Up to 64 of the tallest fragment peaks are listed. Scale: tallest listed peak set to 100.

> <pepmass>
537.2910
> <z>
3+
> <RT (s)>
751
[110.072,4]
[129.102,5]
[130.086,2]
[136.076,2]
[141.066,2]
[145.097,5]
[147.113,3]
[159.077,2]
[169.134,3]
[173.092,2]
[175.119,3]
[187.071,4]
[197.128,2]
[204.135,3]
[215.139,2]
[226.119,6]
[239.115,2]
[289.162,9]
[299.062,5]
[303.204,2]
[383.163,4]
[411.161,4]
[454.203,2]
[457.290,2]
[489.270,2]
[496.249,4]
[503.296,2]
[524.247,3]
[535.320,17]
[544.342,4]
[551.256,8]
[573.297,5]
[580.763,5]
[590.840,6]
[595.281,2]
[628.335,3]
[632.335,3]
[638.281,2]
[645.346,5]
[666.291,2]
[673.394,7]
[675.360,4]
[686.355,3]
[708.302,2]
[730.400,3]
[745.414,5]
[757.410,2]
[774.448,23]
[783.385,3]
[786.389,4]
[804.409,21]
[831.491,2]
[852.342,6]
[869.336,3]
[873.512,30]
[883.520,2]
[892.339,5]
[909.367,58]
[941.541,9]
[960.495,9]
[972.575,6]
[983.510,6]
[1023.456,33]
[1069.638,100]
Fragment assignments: 147.113 (y1); 673.394 (y5); 774.448 (y6); 873.512 (y7); 972.575 (y8); 1069.638 (y9); 535.320 (y9^2+); 187.071 (b2); 638.281 (b6); 129.102 (y1-H2O); 130.086 (y1-NH3); 757.410 (y6-NH3); 590.840 (y10-NH3^2+); 159.077 (a2); 169.134 (internal-PV-CO); 197.128 (internal-PV); 226.119 (internal-PQ)
Candidate sequences:
1. ADEPQPVVTEQIRK | secure, 99%
Modifications: none
Precursor error: +2.5 ppm
Share of listed intensity explained: 44%
Bonds covered: 7 of 13
Precursor neutral mass: 1608.851 Da
Residues the ladder does not order: A1-D2, E3-Q5, E10-R13

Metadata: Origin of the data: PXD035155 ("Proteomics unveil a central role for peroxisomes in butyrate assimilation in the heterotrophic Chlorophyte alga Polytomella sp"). The specimen is from Polytomella sp. SAG 198.80. Peptides were produced with trypsin as the protease. Instrument of acquisition: Q Exactive HF.